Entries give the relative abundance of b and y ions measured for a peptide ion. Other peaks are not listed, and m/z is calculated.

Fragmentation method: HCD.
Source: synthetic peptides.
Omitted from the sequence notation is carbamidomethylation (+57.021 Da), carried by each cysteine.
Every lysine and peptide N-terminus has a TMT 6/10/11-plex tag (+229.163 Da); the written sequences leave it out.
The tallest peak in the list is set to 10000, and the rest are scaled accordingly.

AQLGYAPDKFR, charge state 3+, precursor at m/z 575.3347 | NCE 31
175.1190 / 2200 y1 | 301.2073 / 1400 b1
322.1874 / 500 y2 | 340.2263 / 10000 y3^2+
397.7397 / 200 y4^2+ | 429.2659 / 1700 b2
446.2661 / 2200 y5^2+ | 481.7847 / 900 y6^2+
542.3500 / 1100 b3 | 563.3163 / 400 y7^2+
591.8271 / 1400 y8^2+ | 599.3714 / 4299 b4
648.3691 / 1100 y9^2+ | 679.4453 / 500 y3
701.9084 / 1000 b9^2+ | 712.3984 / 1899 y10^2+
762.4348 / 4199 b5 | 775.4426 / 2900 b10^2+
794.4722 / 400 y4 | 833.4719 / 3401 b6
891.5250 / 2300 y5 | 962.5621 / 600 y6
1045.5516 / 4099 b8 | 1125.6254 / 300 y7
1182.6469 / 700 y8 | 1295.7310 / 400 y9

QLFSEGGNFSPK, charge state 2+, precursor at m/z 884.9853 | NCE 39
358.2288 / 8701 b1 | 376.2757 / 2000 y1
471.3128 / 4600 b2 | 473.3285 / 10000 y2
560.3605 / 2200 y3 | 618.3813 / 2400 b3
705.4133 / 1300 b4 | 707.4290 / 900 y4
821.4719 / 300 y5 | 834.4559 / 1200 b5
878.4933 / 300 y6 | 891.4774 / 500 b6
935.5148 / 1000 y7 | 948.4988 / 600 b7
1062.5417 / 1300 b8 | 1064.5574 / 300 y8
1151.5895 / 600 y9 | 1209.6101 / 500 b9
1296.6422 / 500 b10 | 1298.6578 / 300 y10
1411.7419 / 300 y11

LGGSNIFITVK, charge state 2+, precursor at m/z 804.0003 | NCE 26
343.2543 / 6299 b1 | 376.2757 / 10000 y1
400.2757 / 1100 b2 | 457.2972 / 1300 b3
475.3441 / 3201 y2 | 544.3292 / 900 b4
576.3918 / 6602 y3 | 658.3721 / 2500 b5
689.4759 / 3101 y4 | 771.4562 / 5098 b6
836.5443 / 5200 y5 | 918.5247 / 3999 b7
1031.6086 / 5698 b8 | 1063.6713 / 1000 y7
1132.6564 / 2700 b9 | 1207.7247 / 900 y9
1231.7247 / 2900 b10 | 1264.7462 / 4600 y10

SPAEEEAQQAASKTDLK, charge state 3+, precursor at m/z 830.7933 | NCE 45
317.2022 / 10000 b1 | 376.2757 / 5898 y1
414.2550 / 400 b2 | 485.2921 / 3799 b3
489.3598 / 9702 y2 | 531.8498 / 200 y5^2+
575.3658 / 800 y6^2+ | 604.3867 / 2000 y3
610.8843 / 400 y7^2+ | 614.3347 / 6201 b4
646.4030 / 400 y8^2+ | 705.4344 / 2500 y4
710.4322 / 300 y9^2+ | 743.3773 / 6201 b5
774.4615 / 400 y10^2+ | 809.9800 / 200 y11^2+
872.4199 / 6401 b6 | 943.4570 / 3101 b7
1001.5101 / 300 b15^2+ | 1071.5156 / 2200 b8
1149.7244 / 900 y6 | 1199.5742 / 1100 b9
1220.7615 / 800 y7 | 1270.6113 / 600 b10
1291.7986 / 800 y8 | 1341.6484 / 300 b11
1419.8572 / 200 y9 | 1428.6804 / 100 b12

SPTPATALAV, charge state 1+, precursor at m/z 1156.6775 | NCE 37
189.1234 / 200 y2 | 302.2074 / 100 y3
317.2022 / 10000 b1 | 414.2550 / 600 b2
515.3027 / 8398 b3 | 612.3555 / 200 b4
642.3821 / 600 y7 | 683.3926 / 3601 b5
784.4402 / 4600 b6 | 840.4825 / 200 y9
855.4774 / 5098 b7 | 968.5614 / 2300 b8
1039.5985 / 900 b9

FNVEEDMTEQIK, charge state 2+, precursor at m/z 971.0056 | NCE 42
376.2757 / 9199 y1 | 377.2386 / 5698 b1
489.3598 / 3501 y2 | 491.2816 / 10000 b2
590.3500 / 2900 b3 | 617.4184 / 1801 y3
719.3926 / 4099 b4 | 746.4610 / 1200 y4
847.5087 / 1000 y5 | 848.4351 / 1400 b5
963.4621 / 6499 b6 | 978.5491 / 1200 y6
1094.5026 / 1400 b7 | 1195.5503 / 700 b8
1324.5929 / 500 b9 | 1452.6514 / 500 b10

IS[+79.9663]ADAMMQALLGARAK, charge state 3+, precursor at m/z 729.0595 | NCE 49
343.2543 / 6299 b1 | 376.2757 / 10000 y1
422.7820 / 600 y6^2+ | 447.3128 / 5098 y2
514.8425 / 700 y8^2+ | 578.8718 / 500 y9^2+
644.3921 / 600 y10^2+ | 674.4510 / 700 y4
696.3167 / 1000 b4 | 709.9123 / 500 y11^2+
731.4725 / 2200 y5 | 745.4308 / 1200 y12^2+
767.3538 / 1801 b5 | 844.5566 / 1600 y6
898.3943 / 1899 b6 | 957.6407 / 1200 y7
1028.6777 / 1801 y8 | 1156.7363 / 1100 y9
1287.7769 / 800 y10 | 1418.8174 / 800 y11

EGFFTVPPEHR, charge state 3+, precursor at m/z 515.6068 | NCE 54
175.1190 / 6499 y1 | 269.6403 / 800 y4^2+
312.1779 / 5698 y2 | 318.1666 / 200 y5^2+
359.2128 / 5000 b1 | 416.2343 / 10000 b2
441.2205 / 1200 y3 | 538.2732 / 4099 y4
563.3027 / 9902 b3 | 565.2931 / 300 y9^2+
635.3260 / 2900 y5 | 710.3711 / 2200 b4
811.4188 / 300 b5